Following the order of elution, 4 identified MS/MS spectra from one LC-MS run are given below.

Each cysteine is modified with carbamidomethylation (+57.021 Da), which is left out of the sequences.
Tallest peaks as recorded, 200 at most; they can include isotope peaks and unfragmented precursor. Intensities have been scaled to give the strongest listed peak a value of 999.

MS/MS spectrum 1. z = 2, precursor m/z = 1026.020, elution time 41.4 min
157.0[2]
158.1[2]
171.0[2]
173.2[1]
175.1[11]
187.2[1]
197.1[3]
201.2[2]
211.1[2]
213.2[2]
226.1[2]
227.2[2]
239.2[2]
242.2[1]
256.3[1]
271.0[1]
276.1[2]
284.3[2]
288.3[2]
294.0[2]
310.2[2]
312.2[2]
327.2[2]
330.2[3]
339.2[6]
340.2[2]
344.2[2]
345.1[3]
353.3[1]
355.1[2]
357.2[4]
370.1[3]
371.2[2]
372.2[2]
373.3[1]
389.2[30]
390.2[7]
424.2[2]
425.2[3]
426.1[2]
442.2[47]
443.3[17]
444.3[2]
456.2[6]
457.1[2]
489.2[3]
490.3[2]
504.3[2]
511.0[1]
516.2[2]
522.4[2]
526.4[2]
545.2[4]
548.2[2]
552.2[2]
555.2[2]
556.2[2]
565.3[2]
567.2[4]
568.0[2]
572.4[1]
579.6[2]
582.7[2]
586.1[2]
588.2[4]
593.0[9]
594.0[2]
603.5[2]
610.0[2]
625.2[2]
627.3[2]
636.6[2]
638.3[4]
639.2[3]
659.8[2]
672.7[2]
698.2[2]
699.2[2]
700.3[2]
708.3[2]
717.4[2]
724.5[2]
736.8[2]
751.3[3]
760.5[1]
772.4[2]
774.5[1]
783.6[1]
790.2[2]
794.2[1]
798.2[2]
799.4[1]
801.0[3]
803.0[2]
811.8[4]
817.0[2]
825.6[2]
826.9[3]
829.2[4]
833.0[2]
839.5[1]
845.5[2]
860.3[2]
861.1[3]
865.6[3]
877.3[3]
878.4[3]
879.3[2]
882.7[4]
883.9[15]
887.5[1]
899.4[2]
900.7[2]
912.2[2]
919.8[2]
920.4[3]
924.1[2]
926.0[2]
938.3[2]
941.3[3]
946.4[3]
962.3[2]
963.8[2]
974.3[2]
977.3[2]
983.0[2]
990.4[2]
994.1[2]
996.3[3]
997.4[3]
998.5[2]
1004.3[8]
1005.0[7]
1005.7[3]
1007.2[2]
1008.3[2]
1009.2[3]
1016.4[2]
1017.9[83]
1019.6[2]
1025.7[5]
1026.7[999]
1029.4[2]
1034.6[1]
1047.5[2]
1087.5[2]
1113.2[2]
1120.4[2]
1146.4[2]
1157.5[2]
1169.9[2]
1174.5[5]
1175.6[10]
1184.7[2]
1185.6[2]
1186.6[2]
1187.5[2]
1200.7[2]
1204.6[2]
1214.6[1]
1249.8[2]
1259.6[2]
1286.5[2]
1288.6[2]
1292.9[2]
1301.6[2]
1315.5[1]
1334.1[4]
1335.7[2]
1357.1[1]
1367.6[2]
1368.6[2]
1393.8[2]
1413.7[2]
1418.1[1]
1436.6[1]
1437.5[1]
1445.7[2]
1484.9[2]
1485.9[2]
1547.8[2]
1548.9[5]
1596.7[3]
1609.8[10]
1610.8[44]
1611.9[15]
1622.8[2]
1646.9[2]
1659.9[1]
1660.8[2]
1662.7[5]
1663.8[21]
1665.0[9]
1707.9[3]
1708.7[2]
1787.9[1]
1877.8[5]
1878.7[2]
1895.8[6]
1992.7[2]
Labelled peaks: 175.1 [y1 +R] | 288.3 [y2 +L] | 389.2 [y3 +T] | 504.3 [y4 +D] | 1609.8 [y16] | 442.2 [b4] | 899.4 [b11] | 1174.5 [b13 +FQ] | 1662.7 [b17] | 157.0 [y1-H2O] | 239.2 [b2-NH3] | 310.2 [b3-NH3] | 424.2 [b4-H2O] | 425.2 [b4-NH3] | 1157.5 [b13-NH3] | 1017.9 [precursor-NH3²⁺] | 390.2 [y3 13C] | 443.3 [b4 13C]
Peptide call: RVADGGGAGGTFQPYLDTLR 0.90
Calculated monoisotopic mass: 2050.0232 Da | Matched intensity: 13% | Bonds covered: 7 of 19 | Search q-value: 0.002 | Taxon: Homo sapiens

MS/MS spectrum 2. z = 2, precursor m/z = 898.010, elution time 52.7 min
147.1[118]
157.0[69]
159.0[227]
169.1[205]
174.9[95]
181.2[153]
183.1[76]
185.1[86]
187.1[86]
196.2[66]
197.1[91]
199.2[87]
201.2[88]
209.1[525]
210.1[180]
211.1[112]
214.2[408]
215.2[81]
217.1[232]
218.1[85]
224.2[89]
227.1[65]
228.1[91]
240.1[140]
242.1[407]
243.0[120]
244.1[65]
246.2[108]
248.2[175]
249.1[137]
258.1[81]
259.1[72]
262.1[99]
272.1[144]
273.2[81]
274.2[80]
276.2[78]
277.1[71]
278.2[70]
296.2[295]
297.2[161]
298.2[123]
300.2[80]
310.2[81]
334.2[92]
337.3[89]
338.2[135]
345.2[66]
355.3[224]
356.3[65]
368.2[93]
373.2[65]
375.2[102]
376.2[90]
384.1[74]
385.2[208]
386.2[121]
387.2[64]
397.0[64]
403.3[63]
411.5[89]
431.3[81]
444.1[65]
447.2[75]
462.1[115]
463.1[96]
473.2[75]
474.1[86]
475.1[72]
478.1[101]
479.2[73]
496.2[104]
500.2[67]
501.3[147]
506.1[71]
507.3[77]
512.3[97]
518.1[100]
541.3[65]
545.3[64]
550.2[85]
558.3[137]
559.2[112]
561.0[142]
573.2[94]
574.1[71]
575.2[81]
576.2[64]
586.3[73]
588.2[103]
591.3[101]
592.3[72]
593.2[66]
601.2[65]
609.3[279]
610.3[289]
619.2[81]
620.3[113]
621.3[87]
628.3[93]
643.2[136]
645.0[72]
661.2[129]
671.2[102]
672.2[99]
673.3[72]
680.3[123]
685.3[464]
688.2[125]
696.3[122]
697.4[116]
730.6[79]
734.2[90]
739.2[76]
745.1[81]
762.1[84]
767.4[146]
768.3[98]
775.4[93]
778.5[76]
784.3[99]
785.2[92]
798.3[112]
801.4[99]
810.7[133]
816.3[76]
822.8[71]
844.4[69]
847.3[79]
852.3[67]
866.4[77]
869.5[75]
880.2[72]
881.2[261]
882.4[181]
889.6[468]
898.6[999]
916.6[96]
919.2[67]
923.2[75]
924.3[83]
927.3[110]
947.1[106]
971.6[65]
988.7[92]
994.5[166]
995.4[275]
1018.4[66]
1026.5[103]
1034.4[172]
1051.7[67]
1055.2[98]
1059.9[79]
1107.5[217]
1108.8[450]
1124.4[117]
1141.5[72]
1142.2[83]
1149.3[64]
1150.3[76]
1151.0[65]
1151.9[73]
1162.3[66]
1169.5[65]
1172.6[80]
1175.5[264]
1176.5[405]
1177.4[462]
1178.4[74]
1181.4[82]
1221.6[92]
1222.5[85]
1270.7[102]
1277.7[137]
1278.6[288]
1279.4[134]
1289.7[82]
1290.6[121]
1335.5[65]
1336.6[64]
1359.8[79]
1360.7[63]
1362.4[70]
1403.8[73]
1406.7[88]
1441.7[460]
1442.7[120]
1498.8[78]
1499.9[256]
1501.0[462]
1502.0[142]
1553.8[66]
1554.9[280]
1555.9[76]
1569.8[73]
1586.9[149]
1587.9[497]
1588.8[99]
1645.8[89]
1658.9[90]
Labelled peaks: 147.1 [y1 +K] | 262.1 [y2 +D] | 375.2 [y3 +L] | 512.3 [y4 +H] | 609.3 [y5 +P] | 696.3 [y6 +S] | 767.4 [y7 +A] | 881.2 [y8 +N] | 994.5 [y9 +L] | 1107.5 [y10 +L] | 1277.7 [y12 +GL] | 1553.8 [y14 +IY] | 242.1 [b2 +QI] | 355.3 [b3 +I] | 518.1 [b4 +Y] | 575.2 [b5 +G] | 688.2 [b6 +L] | 801.4 [b7 +L] | 224.2 [b2-H2O] | 337.3 [b3-H2O] | 338.2 [b3-NH3] | 500.2 [b4-H2O] | 501.3 [b4-NH3] | 558.3 [b5-NH3] | 214.2 [a2] | 356.3 [b3 13C]
Peptide call: QIIYGLLLNASPHLDK 0.99
Calculated monoisotopic mass: 1794.0040 Da | Matched intensity: 15% | Bonds covered: 14 of 15 | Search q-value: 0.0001 | Taxon: Homo sapiens

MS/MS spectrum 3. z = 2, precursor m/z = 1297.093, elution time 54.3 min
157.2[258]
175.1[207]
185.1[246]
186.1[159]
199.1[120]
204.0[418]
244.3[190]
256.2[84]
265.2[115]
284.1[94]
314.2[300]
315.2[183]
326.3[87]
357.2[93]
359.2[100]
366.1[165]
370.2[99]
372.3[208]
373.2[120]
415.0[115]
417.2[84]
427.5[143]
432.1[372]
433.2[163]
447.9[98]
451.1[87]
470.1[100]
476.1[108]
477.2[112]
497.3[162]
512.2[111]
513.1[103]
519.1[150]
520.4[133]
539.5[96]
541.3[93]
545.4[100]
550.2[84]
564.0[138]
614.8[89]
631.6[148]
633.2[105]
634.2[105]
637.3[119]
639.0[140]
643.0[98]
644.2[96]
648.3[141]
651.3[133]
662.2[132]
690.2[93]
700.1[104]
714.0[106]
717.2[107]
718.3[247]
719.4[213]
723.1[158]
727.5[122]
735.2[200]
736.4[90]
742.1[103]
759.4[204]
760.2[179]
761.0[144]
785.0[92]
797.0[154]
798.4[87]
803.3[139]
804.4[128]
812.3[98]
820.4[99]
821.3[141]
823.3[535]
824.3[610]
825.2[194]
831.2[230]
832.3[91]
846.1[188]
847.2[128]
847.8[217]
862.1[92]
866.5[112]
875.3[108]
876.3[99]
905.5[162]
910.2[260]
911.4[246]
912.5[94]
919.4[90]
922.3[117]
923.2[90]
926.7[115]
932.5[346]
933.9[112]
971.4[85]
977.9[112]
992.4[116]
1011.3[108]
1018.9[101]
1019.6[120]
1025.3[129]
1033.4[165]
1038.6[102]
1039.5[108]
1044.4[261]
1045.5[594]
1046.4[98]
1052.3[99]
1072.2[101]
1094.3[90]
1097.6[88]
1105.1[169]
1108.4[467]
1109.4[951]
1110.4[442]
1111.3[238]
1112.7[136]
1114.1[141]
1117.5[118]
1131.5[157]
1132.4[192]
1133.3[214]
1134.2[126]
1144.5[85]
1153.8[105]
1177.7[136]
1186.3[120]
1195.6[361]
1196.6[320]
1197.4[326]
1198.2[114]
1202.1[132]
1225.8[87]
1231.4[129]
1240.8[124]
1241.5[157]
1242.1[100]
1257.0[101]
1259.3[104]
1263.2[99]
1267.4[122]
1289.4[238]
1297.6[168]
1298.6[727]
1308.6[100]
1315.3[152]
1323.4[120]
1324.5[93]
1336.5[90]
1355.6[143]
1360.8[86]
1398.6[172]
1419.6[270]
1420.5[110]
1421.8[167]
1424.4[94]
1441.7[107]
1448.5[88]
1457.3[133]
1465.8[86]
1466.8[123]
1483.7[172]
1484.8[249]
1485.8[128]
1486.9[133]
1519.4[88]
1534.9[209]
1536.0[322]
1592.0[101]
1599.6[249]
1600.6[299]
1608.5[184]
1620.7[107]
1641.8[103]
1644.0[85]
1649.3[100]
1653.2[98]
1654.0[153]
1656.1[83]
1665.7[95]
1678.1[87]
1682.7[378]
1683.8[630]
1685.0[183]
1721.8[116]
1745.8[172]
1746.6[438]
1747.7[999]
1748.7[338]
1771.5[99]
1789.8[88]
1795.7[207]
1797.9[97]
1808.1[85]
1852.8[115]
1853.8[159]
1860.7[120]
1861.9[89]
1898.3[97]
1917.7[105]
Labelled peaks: 175.1 [y1 +R] | 432.1 [y4 +GSL] | 823.3 [y7 +PFM(+15.99)] | 910.2 [y8 +S] | 1011.3 [y9 +T] | 1108.4 [y10 +P] | 1195.6 [y11 +S] | 1323.4 [y12 +Q] | 1483.7 [y13 +C] | 1745.8 [y15 +FD] | 185.1 [b2 +AL] | 314.2 [b3 +E] | 477.2 [b4 +Y] | 564.0 [b5 +S] | 735.2 [b7 +NG] | 1398.6 [b12] | 1683.8 [b15 +SPT] | 717.2 [b7-H2O] | 718.3 [b7-NH3] | 1665.7 [b15-H2O] | 820.4 [a8] | 736.4 [b7 13C] | 1196.6 [y11 13C] | 1324.5 [y12 13C] | 1685.0 [b15 13C]
Peptide call: ALEYSNGIFDCQSPTSPFM(+15.99)GSLR 0.99
Calculated monoisotopic mass: 2592.1625 Da | Matched intensity: 17% | Bonds covered: 15 of 22 | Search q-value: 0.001 | Taxon: Homo sapiens

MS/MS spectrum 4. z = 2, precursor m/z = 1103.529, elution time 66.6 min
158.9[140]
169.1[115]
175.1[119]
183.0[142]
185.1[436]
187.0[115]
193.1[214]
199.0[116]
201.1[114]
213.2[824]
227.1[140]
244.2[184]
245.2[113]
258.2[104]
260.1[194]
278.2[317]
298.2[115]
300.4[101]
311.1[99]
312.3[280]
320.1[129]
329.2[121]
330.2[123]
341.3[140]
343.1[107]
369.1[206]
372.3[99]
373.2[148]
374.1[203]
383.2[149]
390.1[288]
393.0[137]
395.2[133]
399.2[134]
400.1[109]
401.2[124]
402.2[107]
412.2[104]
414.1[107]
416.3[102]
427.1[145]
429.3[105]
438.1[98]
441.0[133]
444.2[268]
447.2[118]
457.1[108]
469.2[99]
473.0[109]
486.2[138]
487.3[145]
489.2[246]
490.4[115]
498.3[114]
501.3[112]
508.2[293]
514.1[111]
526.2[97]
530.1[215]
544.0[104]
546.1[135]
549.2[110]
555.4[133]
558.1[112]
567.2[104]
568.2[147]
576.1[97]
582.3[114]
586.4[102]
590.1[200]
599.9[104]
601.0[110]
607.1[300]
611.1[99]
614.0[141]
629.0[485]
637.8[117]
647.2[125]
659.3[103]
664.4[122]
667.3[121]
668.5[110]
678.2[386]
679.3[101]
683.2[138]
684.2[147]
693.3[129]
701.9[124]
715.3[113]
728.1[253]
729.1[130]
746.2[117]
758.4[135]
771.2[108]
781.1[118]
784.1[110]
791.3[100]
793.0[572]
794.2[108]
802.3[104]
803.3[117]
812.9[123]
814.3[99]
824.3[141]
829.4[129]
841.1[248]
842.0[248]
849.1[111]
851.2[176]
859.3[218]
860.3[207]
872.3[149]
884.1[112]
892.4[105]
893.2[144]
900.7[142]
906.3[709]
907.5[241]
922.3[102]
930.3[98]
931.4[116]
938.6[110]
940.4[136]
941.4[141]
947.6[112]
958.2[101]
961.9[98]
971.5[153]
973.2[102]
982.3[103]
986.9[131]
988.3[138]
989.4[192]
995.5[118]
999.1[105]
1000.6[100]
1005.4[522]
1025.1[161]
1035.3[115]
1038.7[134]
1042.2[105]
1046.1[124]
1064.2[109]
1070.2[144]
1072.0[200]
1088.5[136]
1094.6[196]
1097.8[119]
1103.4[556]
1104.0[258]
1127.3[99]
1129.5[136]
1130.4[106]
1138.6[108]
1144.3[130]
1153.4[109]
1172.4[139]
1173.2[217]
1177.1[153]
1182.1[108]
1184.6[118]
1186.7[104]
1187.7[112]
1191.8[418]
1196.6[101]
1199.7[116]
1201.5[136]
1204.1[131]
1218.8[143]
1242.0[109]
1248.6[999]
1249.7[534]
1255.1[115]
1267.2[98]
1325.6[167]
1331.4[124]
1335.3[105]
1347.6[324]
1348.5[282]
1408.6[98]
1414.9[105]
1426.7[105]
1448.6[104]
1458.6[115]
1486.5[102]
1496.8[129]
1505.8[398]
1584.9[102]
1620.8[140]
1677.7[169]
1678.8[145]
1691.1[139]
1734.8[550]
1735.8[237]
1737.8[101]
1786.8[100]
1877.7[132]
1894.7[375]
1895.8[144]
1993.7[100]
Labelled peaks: 278.2 [y2 +MK] | 393.0 [y3 +D] | 508.2 [y4 +D] | 607.1 [y5 +V] | 678.2 [y6 +A] | 793.0 [y7 +D] | 906.3 [y8 +L] | 1005.4 [y9 +V] | 1191.8 [y10 +W] | 1248.6 [y11 +G] | 1347.6 [y12 +V] | 1448.6 [y13 +T] | 1505.8 [y14 +G] | 1620.8 [y15 +D] | 1677.7 [y16 +G] | 1734.8 [y17 +G] | 1894.7 [y18 +C] | 213.2 [b2 +VL] | 312.3 [b3 +V] | 586.4 [b6 +CGG] | 758.4 [b8 +DG] | 859.3 [b9 +T] | 1201.5 [b12 +VGW] | 260.1 [y2-H2O] | 568.2 [b6-H2O] | 940.4 [b10-H2O] | 185.1 [a2] | 444.2 [a4] | 501.3 [a5] | 1094.6 [precursor-H2O²⁺] | 158.9 [immonium W] | 679.3 [y6 13C] | 794.2 [y7 13C] | 1249.7 [y11 13C] | 1348.5 [y12 13C] | 1678.8 [y16 13C] | 1735.8 [y17 13C] | 1895.8 [y18 13C]
Peptide call: VLVCGGDGTVGWVLDAVDDMK 0.99
Calculated monoisotopic mass: 2205.0446 Da | Matched intensity: 35% | Bonds covered: 18 of 20 | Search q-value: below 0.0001 | Taxon: Homo sapiens

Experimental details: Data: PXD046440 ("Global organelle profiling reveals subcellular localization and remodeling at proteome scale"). Organisms in this study: Homo sapiens and Human coronavirus OC43. The study maps the subcellular location of human proteins by immuno-capture of organelles and subcellular structures from HEK293 cells carrying CRISPR-introduced endogenous tags, followed by mass spectrometry. It also profiles how protein localization changes after infection with coronavirus OC43. A centrifugation-based nuclear/organelle/cytosol fractionation complements the immunoprecipitations. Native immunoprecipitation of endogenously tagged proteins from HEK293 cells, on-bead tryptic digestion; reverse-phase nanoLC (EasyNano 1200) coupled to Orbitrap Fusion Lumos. The sample: strain: HEK293; material: cells. Digestion was done with trypsin. Tandem mass spectra were obtained on Orbitrap Fusion Lumos by means of HCD fragmentation. Fragment tolerance: 0.5 m/z.